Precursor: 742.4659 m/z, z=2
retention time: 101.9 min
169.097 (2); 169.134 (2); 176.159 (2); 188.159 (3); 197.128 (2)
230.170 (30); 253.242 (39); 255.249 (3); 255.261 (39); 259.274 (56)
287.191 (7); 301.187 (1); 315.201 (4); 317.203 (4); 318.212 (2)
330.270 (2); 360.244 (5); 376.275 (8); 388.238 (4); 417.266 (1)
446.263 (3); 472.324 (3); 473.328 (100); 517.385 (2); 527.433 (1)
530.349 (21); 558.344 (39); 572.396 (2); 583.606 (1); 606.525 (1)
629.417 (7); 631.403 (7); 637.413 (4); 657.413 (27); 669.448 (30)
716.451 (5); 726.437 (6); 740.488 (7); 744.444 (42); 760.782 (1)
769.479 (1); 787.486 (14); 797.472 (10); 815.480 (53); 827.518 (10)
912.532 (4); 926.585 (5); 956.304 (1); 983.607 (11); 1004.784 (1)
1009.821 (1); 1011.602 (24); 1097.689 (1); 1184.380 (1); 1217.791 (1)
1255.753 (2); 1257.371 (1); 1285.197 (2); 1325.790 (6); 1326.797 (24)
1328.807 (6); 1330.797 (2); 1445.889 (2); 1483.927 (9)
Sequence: [TMT6plex]-GTGIVSAPVPK[TMT6plex]
Est. probability: 98%
Modifications: a TMT 6/10/11-plex tag on the N-terminus and a TMT 6/10/11-plex tag on K11
Elemental formula: C62[13C]8H120N14[15N]2O18
Calculated mass: 1482.9176 Da
Mass error: -0.2 ppm
Share of listed intensity explained: 67%
Bonds covered: 9 of 10
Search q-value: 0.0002
Source protein: Small ribosomal subunit protein uS5 (MGAL_10B072750, A0A8B6HN22)
Location: 245-255
Organism: Mytilus galloprovincialis
Ion assignments: internal-AP = 169.097; internal-PV-CO = 169.134; internal-PV = 197.128; cleaved tag = 230.170; b1 = 287.191; a2 = 360.244; y1 = 376.275; b2 = 388.238; a3 = 417.266; y2 = 473.328; a4 = 530.349; b4 = 558.344; y3 = 572.396; a5 = 629.417; b5 = 657.413; y4 = 669.448; a6 = 716.451; b6-H2O = 726.437; y5 = 740.488; b6 = 744.444; a7 = 787.486; b7-H2O = 797.472; b7 = 815.480; y6 = 827.518; b8 = 912.532; y7 = 926.585; a9 = 983.607; b9 = 1011.602; parent = 1483.927

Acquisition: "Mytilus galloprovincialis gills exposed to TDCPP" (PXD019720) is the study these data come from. Species: Mytilus galloprovincialis. Conditions of this sample: run type: fraction series; material: gills; mixed conditions: control, solvent control (acetone) and TDCPP 10 µg/L at 7 and 28 days; extract: high pH reversed-phase peptide fraction; fraction: fraction 7. Proteins were proteolysed with trypsin. Tandem mass spectra were obtained on LTQ Orbitrap Elite.